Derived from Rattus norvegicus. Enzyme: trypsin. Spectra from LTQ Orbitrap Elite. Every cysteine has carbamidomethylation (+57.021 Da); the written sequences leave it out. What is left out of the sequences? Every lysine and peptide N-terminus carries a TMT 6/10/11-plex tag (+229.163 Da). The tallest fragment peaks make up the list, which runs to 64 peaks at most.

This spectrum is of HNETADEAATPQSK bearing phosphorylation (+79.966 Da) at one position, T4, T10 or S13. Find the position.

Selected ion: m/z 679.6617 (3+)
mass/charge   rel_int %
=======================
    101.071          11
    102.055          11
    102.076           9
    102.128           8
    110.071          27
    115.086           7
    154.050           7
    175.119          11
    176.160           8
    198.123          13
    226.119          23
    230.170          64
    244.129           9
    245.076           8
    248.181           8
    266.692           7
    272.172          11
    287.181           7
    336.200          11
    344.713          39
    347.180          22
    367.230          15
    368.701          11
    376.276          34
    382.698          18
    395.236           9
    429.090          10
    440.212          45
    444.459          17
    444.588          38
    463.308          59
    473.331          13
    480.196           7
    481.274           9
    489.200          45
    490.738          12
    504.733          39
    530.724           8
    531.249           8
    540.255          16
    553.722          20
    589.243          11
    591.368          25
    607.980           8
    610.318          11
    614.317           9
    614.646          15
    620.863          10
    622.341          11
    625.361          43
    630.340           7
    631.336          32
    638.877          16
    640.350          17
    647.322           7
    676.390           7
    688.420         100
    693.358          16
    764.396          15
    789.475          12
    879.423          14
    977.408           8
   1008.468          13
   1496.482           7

It sits on T4: HNET(ph)ADEAATPQSK. The signal assigned to b(6)++ at 489.200, b(7)++ at 553.722 and y(5) at 789.475 is compatible with T4 and not with T10. Ion evidence (y(2) at 463.308, b(6)++ at 489.200 and y(4) at 688.420) fits T4, not S13.

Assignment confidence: 99%
Ions assigned:
101.071 → Imm-Q
102.055 → Imm-E
110.071 → Imm-H
198.123 → int PQ-CO
226.119 → int PQ
230.170 → tag ion
244.129 → int AAT
245.076 → int DE
287.181 → y(3)-H2O++
336.200 → y(4)-NH3++
344.713 → y(4)++
347.180 → b(4)-H3PO4++
367.230 → b(1)
376.276 → y(1)
382.698 → b(5)-H3PO4++
395.236 → y(5)++
440.212 → b(6)-H3PO4++
463.308 → y(2)
480.196 → b(6)-H2O++
481.274 → b(2)
489.200 → b(6)++
504.733 → b(7)-H3PO4++
540.255 → b(8)-H3PO4++
553.722 → b(7)++
589.243 → b(8)++
591.368 → y(3)
610.318 → b(3)
688.420 → y(4)
693.358 → b(4)-H3PO4
764.396 → b(5)-H3PO4
789.475 → y(5)
879.423 → b(6)-H3PO4
1008.468 → b(7)-H3PO4